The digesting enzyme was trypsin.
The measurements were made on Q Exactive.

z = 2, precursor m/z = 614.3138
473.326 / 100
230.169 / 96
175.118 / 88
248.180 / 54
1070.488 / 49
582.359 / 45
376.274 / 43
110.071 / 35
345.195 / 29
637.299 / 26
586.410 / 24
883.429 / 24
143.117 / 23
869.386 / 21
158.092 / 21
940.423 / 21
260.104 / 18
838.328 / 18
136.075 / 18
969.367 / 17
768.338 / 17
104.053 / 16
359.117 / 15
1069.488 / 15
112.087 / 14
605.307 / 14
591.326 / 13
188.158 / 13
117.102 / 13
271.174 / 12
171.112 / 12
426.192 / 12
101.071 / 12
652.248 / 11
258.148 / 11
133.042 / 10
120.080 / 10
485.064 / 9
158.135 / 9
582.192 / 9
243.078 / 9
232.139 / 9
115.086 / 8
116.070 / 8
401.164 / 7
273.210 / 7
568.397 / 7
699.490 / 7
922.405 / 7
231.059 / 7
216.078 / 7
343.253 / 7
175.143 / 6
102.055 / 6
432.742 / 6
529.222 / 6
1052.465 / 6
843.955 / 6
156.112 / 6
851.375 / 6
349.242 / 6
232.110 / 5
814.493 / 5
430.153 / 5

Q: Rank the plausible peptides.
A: (+229.16)-DYEMTALR (0.99)

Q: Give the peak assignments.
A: 102.055 [imm E] | 104.053 [imm M] | 112.087 [imm R-NH3] | 136.075 [imm Y] | 158.092 [y1-NH3+] | 175.118 [y1+] | 230.169 [tag ion] | 271.174 [y2-NH3+] | 345.195 [b1+] | 591.326 [y5+] | 605.307 [p-H2O++] | 637.299 [b3+] | 768.338 [b4+] | 851.375 [b5-H2O+] | 869.386 [b5+] | 883.429 [y7+] | 922.405 [b6-H2O+] | 940.423 [b6+]

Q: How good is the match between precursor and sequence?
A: The calculated value is m/z 614.3157, and the resulting error is -3.1 ppm.

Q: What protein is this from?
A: Dynein regulatory complex subunit 4 (NEMVEDRAFT_v1g225985, A8DWF1), residues 34 to 41.

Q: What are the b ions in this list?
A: b1, b3, b4, b5 and b6.

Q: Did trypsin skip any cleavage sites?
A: No missed sites.